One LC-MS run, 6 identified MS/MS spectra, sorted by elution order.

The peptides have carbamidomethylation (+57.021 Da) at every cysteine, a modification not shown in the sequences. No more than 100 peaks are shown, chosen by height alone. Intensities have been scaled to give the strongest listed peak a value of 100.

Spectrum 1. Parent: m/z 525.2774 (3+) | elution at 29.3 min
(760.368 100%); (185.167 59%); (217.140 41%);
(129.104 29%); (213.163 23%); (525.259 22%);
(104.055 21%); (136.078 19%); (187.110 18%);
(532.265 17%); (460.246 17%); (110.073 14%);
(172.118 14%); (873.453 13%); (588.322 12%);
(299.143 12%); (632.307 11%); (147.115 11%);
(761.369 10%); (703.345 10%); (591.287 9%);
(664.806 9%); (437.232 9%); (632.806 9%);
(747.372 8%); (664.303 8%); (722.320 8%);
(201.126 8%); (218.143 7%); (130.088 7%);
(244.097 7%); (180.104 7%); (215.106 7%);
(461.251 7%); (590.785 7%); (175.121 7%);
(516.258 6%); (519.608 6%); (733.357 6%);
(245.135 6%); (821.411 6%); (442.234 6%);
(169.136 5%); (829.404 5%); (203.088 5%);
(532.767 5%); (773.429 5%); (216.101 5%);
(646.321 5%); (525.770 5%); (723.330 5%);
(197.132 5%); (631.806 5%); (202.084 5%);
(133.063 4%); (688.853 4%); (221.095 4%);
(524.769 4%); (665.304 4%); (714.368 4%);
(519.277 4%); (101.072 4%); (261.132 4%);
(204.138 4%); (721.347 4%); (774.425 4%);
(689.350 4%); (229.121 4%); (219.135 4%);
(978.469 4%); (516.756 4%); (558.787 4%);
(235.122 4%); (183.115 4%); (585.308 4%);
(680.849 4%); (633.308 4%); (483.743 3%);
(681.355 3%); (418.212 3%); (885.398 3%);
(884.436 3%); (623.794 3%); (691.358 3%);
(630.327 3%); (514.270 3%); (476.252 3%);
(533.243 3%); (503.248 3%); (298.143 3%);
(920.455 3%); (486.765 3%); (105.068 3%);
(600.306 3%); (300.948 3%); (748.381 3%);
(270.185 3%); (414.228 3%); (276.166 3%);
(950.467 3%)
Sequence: KLM[Oxidation]STIHTIDNER (probable, 90%)
Identified fragments:
104.055,Imm-M
110.073,Imm-H
747.372,y6
175.121,y1
519.608,parent-NH3+++
646.321,y5
714.368,y12-H2O++
519.277,parent-H2O+++
418.212,y3
884.436,y7
691.358,b12-H2O++
476.252,b4
533.243,y4
748.381,y6 M+1
414.228,b7++

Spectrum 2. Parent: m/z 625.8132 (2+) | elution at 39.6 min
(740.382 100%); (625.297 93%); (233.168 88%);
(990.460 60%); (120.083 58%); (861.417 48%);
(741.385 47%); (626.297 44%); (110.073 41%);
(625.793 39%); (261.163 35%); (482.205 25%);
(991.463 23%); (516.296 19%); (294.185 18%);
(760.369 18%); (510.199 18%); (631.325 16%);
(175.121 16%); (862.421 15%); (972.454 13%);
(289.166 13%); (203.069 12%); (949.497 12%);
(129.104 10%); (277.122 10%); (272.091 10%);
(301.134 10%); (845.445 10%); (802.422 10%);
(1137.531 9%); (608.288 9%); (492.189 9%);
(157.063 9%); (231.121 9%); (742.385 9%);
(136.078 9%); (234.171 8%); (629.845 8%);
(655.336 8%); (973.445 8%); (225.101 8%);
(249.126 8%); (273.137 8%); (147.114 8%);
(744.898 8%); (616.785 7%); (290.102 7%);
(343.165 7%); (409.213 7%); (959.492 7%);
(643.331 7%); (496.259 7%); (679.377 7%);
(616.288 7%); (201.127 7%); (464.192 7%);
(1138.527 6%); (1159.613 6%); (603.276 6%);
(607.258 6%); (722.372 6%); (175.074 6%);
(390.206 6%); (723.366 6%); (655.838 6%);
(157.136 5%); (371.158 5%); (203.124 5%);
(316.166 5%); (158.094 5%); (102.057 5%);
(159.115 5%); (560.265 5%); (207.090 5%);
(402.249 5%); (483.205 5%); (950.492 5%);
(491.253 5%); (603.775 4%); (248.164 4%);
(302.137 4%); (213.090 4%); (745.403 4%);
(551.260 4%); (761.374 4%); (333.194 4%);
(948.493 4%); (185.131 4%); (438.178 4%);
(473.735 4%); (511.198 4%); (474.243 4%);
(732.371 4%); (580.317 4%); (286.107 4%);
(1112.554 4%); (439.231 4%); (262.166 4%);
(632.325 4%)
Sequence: LFETEDNLNR (secure, 99%)
Identified fragments:
233.168,a2
990.460,y8
120.083,Imm-F
861.417,y7
261.163,b2
991.463,y8 M+1
516.296,y4
760.369,y6
631.325,y5
175.121,y1
862.421,y7 M+1
972.454,y8-H2O
289.166,y2
1137.531,y9
234.171,a2 M+1
343.165,DNL internal
1138.527,y9 M+1
390.206,b3
316.166,y5++
158.094,y1-NH3
102.057,Imm-E
560.265,y9-H2O++
402.249,y3
491.253,b4
761.374,y6 M+1
262.166,b2 M+1
632.325,y5 M+1
Likely also present: SDSVMVVTVNPEKNETK, charge 3, m/z 626.32; its peaks: y1 147.114, b2 203.069, y2 248.164, b3 290.102, y7 845.445, y8 959.492, y10 1159.613

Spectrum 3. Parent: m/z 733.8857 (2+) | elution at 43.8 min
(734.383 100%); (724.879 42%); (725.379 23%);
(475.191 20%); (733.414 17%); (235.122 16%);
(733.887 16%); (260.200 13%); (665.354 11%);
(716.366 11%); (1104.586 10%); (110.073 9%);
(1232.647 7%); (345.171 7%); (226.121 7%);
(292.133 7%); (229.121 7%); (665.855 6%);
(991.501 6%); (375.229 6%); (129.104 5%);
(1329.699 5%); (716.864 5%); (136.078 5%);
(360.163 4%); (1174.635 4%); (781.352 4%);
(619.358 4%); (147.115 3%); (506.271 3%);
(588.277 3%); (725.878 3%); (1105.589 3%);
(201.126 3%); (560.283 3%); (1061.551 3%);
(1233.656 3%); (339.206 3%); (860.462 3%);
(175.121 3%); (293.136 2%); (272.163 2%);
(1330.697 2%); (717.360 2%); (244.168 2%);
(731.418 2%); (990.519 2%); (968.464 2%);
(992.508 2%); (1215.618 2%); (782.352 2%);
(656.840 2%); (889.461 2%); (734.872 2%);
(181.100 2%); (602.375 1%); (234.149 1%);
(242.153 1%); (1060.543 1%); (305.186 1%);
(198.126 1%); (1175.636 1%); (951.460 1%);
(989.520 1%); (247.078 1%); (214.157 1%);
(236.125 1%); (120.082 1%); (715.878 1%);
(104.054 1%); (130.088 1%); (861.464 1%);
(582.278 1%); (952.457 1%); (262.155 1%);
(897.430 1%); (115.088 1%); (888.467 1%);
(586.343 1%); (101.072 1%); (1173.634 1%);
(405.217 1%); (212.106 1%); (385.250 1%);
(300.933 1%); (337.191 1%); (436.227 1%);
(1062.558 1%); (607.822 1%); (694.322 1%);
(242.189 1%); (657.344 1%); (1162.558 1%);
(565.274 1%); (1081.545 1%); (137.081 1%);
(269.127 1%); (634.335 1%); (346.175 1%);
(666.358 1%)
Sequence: HPQLMEENILSR (secure, 99%)
Identified fragments:
724.879,parent-H2O++
725.379,parent-H2O++ M+1
235.122,b2
733.887,parent++
665.354,y11++
1104.586,y9
110.073,Imm-H
1232.647,y10
345.171,b3-H2O
226.121,PQ internal
665.855,y11++ M+1
991.501,y8
1329.699,y11
725.878,parent-H2O++ M+2
1105.589,y9 M+1
201.126,LS internal
1233.656,y10 M+1
339.206,PQL internal
860.462,y7
175.121,y1
1330.697,y11 M+1
731.418,y6
992.508,y8 M+1
1215.618,y10-NH3
656.840,y11-NH3++
602.375,y5
242.153,QL internal
198.126,PQ-CO internal
214.157,QL-CO internal
236.125,b2 M+1
104.054,Imm-M
861.464,y7 M+1
262.155,y2
101.072,Imm-Q
607.822,y10-H2O++
657.344,y11-NH3++ M+1
346.175,b3-H2O M+1
666.358,y11++ M+2

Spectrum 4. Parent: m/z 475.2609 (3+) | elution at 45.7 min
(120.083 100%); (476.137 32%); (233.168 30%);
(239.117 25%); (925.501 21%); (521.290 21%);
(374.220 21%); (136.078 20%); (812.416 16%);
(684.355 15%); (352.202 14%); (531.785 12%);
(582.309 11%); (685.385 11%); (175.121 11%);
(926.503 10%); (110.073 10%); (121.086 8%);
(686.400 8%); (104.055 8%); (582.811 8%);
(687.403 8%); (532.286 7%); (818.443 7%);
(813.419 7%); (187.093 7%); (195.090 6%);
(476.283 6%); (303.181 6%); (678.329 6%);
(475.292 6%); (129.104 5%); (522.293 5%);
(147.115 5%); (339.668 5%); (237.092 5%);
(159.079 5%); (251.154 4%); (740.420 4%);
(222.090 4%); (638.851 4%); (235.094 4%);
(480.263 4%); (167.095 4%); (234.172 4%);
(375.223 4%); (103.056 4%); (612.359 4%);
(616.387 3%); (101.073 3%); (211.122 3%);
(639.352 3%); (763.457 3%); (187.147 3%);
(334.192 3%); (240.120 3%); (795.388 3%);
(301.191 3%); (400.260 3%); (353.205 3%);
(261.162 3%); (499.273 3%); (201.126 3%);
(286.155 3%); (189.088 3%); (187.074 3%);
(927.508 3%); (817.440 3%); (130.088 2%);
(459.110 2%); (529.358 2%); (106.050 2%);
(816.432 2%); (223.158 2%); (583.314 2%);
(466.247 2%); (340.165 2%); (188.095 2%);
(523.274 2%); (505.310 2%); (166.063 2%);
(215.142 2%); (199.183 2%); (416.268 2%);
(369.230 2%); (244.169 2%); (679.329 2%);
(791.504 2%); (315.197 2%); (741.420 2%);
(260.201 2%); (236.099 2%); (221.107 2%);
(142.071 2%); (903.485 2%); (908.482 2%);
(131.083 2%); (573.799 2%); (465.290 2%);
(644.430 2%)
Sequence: FITHLQYFAQR (secure, 99%)
Identified fragments:
120.083,Imm-F
233.168,a2
239.117,TH internal
925.501,y7
521.290,y4
374.220,y3
136.078,Imm-Y
812.416,y6
684.355,y5
352.202,ITH internal
531.785,y8++
582.309,y9++
175.121,y1
926.503,y7 M+1
110.073,Imm-H
121.086,Imm-F M+1
582.811,y9++ M+1
532.286,y8++ M+1
813.419,y6 M+1
303.181,y2
522.293,y4 M+1
251.154,HL internal
740.420,b6
638.851,y10++
480.263,THLQ internal
234.172,a2 M+1
375.223,y3 M+1
612.359,b5
101.073,Imm-Q
211.122,TH-CO internal
639.352,y10++ M+1
187.147,IT-CO internal
334.192,ITH-H2O internal
240.120,TH internal M+1
795.388,y6-NH3
353.205,ITH internal M+1
261.162,b2
499.273,b4
286.155,y2-NH3
927.508,y7 M+2
223.158,HL-CO internal
583.314,y9++ M+2
523.274,y8-NH3++
215.142,IT internal
741.420,b6 M+1
221.107,TH-H2O internal
903.485,b7
908.482,y7-NH3
573.799,y9-NH3++
465.290,ITHL internal

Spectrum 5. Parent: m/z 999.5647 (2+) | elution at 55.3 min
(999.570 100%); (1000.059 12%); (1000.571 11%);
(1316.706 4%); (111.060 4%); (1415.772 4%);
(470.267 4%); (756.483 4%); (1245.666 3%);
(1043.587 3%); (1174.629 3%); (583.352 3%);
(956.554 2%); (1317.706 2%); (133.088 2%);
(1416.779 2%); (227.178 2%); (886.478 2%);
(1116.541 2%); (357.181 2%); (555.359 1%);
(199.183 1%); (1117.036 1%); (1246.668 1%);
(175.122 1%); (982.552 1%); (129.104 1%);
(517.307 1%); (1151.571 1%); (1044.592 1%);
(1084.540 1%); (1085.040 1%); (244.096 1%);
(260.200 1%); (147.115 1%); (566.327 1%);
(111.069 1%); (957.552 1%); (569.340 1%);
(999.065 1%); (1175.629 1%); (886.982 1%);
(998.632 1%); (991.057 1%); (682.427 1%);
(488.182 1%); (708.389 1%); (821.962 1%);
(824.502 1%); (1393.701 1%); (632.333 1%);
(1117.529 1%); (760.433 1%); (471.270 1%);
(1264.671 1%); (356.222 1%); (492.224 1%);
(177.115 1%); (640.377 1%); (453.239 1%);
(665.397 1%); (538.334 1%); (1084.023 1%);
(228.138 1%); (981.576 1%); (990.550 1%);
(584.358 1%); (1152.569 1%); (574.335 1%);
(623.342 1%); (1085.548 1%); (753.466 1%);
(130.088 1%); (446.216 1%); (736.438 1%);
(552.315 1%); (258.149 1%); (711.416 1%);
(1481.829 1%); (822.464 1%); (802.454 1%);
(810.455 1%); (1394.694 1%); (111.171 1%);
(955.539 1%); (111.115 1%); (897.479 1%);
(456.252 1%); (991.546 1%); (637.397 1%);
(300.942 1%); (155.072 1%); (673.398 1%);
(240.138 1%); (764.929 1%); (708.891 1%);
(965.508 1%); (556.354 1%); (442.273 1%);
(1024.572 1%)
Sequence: LIENIVAAMSPVKDEQIK (secure, 99%)
Identified fragments:
999.570,parent++
1316.706,y12
1415.772,y13
470.267,b4
1245.666,y11
1043.587,y9
1174.629,y10
583.352,b5
956.554,y8
1317.706,y12 M+1
1416.779,y13 M+1
227.178,b2
886.478,y16++
357.181,IEN internal
555.359,a5
199.183,a2
1246.668,y11 M+1
129.104,y1-H2O
517.307,y4
1044.592,y9 M+1
244.096,EN internal
260.200,y2
147.115,y1
566.327,b5-NH3
957.552,y8 M+1
1175.629,y10 M+1
886.982,y16++ M+1
991.057,parent-NH3++
682.427,b6
708.389,y13++
821.962,y15++
824.502,b8
632.333,y5
760.433,y6
471.270,b4 M+1
356.222,b3
453.239,b4-NH3
665.397,b6-NH3
228.138,NI internal
990.550,parent-H2O++
584.358,b5 M+1
623.342,y11++
753.466,b7
130.088,y1-NH3
736.438,b7-NH3
1481.829,b14
822.464,y15++ M+1
955.539,b9
456.252,ENIV internal
764.929,y14++
708.891,y13++ M+1
442.273,a4
1024.572,b10-H2O

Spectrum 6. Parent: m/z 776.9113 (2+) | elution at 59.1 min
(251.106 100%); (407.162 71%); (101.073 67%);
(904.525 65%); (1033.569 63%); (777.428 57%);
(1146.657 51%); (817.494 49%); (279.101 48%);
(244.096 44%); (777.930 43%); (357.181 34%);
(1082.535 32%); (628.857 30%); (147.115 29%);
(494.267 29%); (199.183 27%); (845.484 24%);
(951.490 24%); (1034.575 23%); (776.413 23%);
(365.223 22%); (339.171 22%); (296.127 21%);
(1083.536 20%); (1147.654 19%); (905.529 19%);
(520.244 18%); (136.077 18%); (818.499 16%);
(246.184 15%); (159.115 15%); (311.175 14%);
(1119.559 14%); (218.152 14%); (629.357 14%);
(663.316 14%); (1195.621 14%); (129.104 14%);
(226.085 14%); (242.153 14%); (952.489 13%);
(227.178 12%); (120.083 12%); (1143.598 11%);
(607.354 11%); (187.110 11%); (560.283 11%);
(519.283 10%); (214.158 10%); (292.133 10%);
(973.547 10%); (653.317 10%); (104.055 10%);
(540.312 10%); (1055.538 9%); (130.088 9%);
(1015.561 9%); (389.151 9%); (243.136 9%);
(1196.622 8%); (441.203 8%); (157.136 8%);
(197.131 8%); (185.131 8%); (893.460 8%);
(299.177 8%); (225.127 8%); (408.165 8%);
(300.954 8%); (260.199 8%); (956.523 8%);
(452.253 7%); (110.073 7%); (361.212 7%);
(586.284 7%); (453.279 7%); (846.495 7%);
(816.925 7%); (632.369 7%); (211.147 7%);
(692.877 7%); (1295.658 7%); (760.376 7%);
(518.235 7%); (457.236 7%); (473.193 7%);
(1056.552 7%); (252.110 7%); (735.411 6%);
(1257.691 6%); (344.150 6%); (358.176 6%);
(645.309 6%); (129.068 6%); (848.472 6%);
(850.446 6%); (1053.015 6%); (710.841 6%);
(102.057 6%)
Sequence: DYQLESPLIEFAK (secure, 99%)
Identified fragments:
251.106,a2
407.162,b3
101.073,Imm-Q
904.525,y8
1033.569,y9
1146.657,y10
817.494,y7
279.101,b2
628.857,y11-H2O++
147.115,y1
494.267,y4
199.183,LI-CO internal
1034.575,y9 M+1
365.223,y3
1147.654,y10 M+1
905.529,y8 M+1
520.244,b4
136.077,Imm-Y
818.499,y7 M+1
218.152,y2
629.357,y11-H2O++ M+1
129.104,y1-H2O
242.153,QL internal
227.178,LI internal
120.083,Imm-F
607.354,y5
214.158,QL-CO internal
292.133,YQ internal
130.088,y1-NH3
1015.561,y9-H2O
389.151,b3-H2O
243.136,LE internal
225.127,LE-H2O internal
408.165,b3 M+1
453.279,PLIE internal
211.147,PL internal
252.110,a2 M+1
1257.691,y11-NH3
102.057,Imm-E

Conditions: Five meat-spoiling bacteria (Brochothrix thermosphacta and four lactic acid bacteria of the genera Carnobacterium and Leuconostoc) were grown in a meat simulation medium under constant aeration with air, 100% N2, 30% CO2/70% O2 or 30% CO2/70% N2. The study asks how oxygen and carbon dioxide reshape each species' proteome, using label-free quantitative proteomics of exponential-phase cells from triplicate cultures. Proteins were digested with trypsin. MS/MS on Q Exactive HF-X, fragmentation by HCD.